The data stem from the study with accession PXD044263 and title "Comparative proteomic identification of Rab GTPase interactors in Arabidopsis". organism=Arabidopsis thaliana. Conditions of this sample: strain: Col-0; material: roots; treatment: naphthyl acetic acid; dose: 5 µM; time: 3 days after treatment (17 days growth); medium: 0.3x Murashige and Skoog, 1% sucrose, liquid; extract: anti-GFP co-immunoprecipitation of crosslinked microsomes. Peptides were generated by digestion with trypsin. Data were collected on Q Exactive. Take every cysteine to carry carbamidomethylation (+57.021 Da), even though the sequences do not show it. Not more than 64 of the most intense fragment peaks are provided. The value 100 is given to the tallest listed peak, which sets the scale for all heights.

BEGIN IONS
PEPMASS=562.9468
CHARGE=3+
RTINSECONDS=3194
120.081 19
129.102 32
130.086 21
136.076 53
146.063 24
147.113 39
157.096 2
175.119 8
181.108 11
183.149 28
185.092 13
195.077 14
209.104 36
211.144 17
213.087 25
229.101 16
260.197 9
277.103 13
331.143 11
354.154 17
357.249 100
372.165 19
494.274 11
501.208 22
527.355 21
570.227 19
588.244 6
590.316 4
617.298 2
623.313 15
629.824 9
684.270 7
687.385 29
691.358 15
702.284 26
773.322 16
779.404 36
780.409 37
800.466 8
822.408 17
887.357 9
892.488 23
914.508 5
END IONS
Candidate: HAYESNANLCGLPLK
Certainty: confident, 99%
Mods: only the fixed ones; Molecular formula: C73H115N21O23S; Explained intensity: 65%; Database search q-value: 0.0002; Neutral mass: 1685.819 Da
Fragment matches: 357.249 -> y3+, 136.076 -> imm(Y), 147.113 -> y1+, 209.104 -> b2+, 129.102 -> y1-H2O+, 687.385 -> y6+, 183.149 -> int(LP-CO), 702.284 -> b6+, 501.208 -> b4+, 527.355 -> y5+, 130.086 -> y1-NH3+, 372.165 -> b3+, 570.227 -> b5-H2O+, 354.154 -> b3-H2O+, 211.144 -> int(LP), 773.322 -> b7+, 181.108 -> a2+, 331.143 -> int(LCG), 260.197 -> y2+, 887.357 -> b8+, 800.466 -> y7+, 684.270 -> b6-H2O+, 588.244 -> b5+, 914.508 -> y8+